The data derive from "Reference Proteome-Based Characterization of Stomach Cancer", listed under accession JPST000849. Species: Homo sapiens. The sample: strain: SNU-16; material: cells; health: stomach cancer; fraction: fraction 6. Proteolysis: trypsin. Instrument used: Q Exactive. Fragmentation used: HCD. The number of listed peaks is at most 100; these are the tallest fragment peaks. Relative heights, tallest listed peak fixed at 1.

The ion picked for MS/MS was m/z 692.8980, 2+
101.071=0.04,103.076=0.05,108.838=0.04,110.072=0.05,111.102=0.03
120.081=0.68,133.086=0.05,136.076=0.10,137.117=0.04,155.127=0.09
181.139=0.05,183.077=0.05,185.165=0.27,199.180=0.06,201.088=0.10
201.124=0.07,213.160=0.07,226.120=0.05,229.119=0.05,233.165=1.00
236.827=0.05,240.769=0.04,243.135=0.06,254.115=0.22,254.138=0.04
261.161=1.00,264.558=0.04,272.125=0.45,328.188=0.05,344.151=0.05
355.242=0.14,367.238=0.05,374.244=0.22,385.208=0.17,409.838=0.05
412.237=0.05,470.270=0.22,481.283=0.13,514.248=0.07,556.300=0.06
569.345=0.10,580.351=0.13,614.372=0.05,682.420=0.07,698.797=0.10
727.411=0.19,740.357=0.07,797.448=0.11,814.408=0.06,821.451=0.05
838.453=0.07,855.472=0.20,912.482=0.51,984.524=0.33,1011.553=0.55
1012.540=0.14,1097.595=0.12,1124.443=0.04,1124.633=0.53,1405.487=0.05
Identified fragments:
- 155.127: y1 +K(+8.01)
- 355.242: y3 +SL
- 470.270: y4 +D
- 569.345: y5 +V
- 682.420: y6 +L
- 797.448: y7 +D
- 912.482: y8 +D
- 1011.553: y9 +V
- 1124.633: y10 +L
- 261.161: b2 +LF
- 374.244: b3 +L
- 137.117: y1-H2O
- 1012.540: b9-H2O
- 233.165: a2
- 185.165: int(LV-CO)
- 201.124: int(SL)
- 213.160: int(LV)
- 229.119: int(DL)
- 328.188: int(LVD)
- 120.081: imm(F)
Best match: LFLVDDLVDSLK(+8.01)
Match confidence: firm
Mods: a heavy SILAC label on K12 | Chemical formula: C58[13C]6H105N11[15N]2O20 | Error: +5.3 ppm | Share of listed intensity explained: 62% | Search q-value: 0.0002 | Taxon: Homo sapiens | Stretches of unproven order: L1-F2, S10-L11